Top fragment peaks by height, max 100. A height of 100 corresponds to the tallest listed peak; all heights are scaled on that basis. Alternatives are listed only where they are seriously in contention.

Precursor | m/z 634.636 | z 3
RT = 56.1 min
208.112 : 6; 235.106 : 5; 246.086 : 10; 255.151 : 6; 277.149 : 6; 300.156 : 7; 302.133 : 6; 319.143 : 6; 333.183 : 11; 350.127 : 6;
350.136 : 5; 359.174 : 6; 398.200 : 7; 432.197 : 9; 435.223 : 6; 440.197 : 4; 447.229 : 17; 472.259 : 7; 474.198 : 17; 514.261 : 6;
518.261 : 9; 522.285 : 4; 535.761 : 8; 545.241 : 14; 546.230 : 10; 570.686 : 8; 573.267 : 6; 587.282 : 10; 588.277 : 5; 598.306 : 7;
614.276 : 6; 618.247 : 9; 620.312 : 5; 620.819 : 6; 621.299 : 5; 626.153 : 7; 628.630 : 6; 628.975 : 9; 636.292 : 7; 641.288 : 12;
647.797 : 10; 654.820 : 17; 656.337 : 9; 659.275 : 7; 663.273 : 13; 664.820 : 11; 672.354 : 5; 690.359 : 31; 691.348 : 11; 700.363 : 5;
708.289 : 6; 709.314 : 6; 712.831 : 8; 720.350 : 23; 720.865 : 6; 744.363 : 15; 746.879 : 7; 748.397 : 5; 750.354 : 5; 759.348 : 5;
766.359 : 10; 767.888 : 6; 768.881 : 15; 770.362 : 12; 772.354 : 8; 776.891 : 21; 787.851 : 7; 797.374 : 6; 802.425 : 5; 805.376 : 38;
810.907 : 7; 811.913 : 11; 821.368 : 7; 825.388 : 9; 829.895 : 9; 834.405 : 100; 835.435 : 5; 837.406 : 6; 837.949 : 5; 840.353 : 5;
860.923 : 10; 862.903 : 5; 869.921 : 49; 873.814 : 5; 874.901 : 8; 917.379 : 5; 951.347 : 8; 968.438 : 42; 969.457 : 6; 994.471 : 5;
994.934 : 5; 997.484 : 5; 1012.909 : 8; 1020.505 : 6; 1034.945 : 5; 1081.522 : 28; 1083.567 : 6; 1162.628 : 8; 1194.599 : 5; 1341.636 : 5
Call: YADLMNILYDKDHYK (0.99)
Formula: C87H128N20O26S | Share of listed intensity explained: 49% | Bond coverage: 11 of 14 | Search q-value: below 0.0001 | Protein match: GTP-binding protein 4 (GTPBP4, Q9BZE4) | Specificity: one end was not made by the enzyme
Annotation:
235.106	b2
246.086	int. MN
350.136	b3
359.174	int. LMN
447.229	y3
474.198	int. DLMN
518.261	y12+++
545.241	y4-NH3
628.630	precursor-H2O+++
628.975	precursor-NH3+++
654.820	y10++
672.354	y5-H2O
690.359	y5
708.289	b6
720.350	y11++
767.888	y12-H2O++
776.891	y12++
787.851	b13-H2O++
805.376	y6
821.368	b7
825.388	y13-H2O++
834.405	y13++
860.923	y14-H2O++
869.921	y14++
968.438	y7
1081.522	y8
1194.599	y9

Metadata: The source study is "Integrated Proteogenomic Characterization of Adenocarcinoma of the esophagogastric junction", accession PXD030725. The sample derives from Homo sapiens. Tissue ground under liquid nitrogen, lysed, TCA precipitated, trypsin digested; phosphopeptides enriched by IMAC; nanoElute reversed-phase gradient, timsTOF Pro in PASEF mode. Experimental condition: material: esophagogastric junction tissue. Protein cleavage by trypsin.